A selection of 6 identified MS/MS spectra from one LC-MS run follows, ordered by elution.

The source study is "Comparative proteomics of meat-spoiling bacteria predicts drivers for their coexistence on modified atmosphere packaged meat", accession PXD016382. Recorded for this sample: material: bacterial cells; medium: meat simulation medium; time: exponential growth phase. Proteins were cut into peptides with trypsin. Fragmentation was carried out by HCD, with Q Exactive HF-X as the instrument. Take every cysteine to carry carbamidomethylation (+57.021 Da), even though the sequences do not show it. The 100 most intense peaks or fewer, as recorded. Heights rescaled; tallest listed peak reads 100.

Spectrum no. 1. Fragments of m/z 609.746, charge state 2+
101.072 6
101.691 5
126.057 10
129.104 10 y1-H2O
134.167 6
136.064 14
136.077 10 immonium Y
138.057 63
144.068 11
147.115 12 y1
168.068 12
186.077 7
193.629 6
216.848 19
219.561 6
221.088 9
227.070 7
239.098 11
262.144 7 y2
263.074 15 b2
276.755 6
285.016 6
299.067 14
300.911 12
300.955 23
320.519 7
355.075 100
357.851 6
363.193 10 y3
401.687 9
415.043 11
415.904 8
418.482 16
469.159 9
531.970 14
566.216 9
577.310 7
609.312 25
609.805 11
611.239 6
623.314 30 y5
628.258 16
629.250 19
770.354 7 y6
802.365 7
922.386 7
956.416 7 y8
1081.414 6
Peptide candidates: {"M(+15.99)DGEM(+15.99)PYTDK": 0.99}
PTMs: oxidation on M1 and oxidation on M5 | Calculated monoisotopic mass: 1217.4580 Da | Protein: DNA-binding protein (BTBSAS_100025, A0A291BV87)

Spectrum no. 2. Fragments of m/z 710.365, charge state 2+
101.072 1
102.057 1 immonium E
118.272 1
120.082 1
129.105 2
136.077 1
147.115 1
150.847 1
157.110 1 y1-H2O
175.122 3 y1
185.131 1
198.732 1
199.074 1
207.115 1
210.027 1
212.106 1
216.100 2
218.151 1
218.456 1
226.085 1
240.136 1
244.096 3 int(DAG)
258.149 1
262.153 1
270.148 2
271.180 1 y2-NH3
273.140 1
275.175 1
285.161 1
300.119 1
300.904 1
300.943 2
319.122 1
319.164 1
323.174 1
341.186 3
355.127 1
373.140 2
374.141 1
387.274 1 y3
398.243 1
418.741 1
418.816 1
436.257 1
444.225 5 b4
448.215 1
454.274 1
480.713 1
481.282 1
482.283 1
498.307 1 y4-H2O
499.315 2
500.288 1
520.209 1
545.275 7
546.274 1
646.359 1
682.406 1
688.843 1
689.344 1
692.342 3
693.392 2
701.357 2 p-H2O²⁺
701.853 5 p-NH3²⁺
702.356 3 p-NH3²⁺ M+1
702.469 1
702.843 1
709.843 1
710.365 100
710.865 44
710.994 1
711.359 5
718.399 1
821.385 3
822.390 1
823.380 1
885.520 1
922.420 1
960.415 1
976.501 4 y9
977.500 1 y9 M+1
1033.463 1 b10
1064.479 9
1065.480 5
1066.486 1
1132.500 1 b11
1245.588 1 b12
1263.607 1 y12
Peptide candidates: {"RTADAGMNSEVIR": 0.90}
PTMs: none | Calculated monoisotopic mass: 1418.6936 Da | Protein: Bifunctional protein FolD (folD, A0A1D2L758)

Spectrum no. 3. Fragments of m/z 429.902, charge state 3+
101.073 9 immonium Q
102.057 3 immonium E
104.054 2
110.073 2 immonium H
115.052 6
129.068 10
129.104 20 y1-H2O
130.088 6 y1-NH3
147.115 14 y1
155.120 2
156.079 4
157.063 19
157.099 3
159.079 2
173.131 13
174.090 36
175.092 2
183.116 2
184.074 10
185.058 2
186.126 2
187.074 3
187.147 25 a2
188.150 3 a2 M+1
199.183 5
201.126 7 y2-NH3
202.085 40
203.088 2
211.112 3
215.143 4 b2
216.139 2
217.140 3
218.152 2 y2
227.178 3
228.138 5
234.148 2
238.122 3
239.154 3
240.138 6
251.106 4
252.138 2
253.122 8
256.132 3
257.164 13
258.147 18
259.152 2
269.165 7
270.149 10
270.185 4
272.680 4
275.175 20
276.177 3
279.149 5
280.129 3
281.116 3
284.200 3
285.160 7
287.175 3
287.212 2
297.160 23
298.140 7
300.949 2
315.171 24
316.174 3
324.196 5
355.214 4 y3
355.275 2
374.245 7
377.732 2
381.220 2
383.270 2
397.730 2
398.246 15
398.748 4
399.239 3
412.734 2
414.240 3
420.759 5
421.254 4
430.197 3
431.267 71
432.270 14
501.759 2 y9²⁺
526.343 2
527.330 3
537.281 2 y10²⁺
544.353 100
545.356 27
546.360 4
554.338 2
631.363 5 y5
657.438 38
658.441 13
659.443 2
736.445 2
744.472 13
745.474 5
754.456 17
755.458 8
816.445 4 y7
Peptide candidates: {"TLAGEGQYLHAK": 0.90}
PTMs: none | Calculated monoisotopic mass: 1286.6619 Da | Protein: Pseudouridine synthase (rluD, A0A1D2LDF9)
Probable second peptide in the scan: NSIIGVQK/2 at m/z 429.76, with 202.085 b2, 275.175 y2, 315.171 b3, 374.245 y3, 431.267 y4, 544.353 y5, 657.438 y6, 744.472 y7

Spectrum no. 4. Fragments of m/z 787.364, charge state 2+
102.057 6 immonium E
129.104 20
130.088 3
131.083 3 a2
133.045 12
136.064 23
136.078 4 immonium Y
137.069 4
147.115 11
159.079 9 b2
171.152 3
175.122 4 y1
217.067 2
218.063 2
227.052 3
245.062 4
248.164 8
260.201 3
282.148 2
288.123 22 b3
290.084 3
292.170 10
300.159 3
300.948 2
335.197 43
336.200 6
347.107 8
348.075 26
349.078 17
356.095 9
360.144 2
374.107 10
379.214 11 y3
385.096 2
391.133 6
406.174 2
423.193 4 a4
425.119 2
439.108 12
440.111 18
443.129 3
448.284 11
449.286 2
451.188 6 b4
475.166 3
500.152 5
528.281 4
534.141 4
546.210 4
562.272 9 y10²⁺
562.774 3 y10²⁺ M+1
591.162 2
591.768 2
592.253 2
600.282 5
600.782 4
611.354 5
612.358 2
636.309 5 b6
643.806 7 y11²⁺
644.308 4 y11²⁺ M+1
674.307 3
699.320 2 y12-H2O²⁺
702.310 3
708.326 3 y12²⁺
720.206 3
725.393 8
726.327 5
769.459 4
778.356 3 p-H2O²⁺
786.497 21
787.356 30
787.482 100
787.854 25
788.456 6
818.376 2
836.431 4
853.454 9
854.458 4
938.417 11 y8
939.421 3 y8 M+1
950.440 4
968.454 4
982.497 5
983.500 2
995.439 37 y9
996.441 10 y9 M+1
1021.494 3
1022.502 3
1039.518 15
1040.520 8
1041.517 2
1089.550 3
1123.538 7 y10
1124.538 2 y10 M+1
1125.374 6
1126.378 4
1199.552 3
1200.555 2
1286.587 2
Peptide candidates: {"SAEYKGPDMTDFGR": 0.99}
PTMs: none | Calculated monoisotopic mass: 1572.6879 Da

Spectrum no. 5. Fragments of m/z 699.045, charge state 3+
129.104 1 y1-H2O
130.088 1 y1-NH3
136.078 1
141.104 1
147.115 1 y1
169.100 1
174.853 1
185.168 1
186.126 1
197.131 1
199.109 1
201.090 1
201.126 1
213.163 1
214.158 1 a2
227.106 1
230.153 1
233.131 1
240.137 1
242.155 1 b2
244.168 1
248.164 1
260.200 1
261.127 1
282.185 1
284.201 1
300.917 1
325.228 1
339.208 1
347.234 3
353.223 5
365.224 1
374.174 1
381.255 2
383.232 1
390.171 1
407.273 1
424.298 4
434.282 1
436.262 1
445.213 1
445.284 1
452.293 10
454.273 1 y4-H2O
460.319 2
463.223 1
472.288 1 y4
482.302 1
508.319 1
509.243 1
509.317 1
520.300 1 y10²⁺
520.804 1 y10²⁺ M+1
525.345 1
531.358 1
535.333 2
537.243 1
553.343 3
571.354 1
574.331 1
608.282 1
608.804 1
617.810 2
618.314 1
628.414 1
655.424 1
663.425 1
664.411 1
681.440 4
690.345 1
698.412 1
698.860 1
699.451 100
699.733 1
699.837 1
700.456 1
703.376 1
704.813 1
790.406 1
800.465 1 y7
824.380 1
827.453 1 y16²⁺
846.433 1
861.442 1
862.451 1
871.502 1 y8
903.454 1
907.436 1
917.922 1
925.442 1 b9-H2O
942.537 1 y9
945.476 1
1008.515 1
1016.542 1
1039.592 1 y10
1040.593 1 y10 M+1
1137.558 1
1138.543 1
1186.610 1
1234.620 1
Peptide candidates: {"QLAEEDGVTLPAAAEKPVEK": 0.90}
PTMs: none | Calculated monoisotopic mass: 2094.0845 Da | Protein: Uncharacterized protein (CNY62_08835, A0A1D2KYD2)
Probable second peptide in the scan: YPEFASEEGQLK/2 at m/z 699.34, with 260.200 y2, 261.127 b2, 390.171 b3, 445.284 y4, 537.243 b4, 574.331 y5, 608.282 b5, 703.376 y6, 790.406 y7, 861.442 y8, 1008.515 y9, 1137.558 y10, 1234.620 y11

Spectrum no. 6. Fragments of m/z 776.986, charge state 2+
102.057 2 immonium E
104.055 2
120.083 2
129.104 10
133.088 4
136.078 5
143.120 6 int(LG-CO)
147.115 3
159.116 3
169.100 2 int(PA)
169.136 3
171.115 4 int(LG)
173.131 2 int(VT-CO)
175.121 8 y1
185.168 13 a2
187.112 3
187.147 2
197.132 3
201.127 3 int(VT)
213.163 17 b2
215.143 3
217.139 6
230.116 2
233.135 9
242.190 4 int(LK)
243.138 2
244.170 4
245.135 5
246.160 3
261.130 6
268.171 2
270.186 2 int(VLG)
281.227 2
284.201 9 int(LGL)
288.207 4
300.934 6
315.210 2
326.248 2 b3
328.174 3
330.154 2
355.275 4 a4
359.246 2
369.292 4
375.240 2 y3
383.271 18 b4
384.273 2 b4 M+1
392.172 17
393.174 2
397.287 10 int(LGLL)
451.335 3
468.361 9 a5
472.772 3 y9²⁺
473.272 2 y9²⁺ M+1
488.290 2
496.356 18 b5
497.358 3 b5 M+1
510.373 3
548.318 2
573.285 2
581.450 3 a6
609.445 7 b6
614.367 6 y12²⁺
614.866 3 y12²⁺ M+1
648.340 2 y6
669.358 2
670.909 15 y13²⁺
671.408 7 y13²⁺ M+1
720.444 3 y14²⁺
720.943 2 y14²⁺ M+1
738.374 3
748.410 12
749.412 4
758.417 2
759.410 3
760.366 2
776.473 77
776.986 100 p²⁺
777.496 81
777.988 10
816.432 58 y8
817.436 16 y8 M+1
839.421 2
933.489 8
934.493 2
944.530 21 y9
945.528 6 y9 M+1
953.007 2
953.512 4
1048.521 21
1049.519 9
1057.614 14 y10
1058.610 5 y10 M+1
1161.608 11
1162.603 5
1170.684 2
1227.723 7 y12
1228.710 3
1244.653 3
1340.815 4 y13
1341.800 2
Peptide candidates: {"IVLGLLKPASGEVTR": 0.99}
PTMs: none | Calculated monoisotopic mass: 1551.9348 Da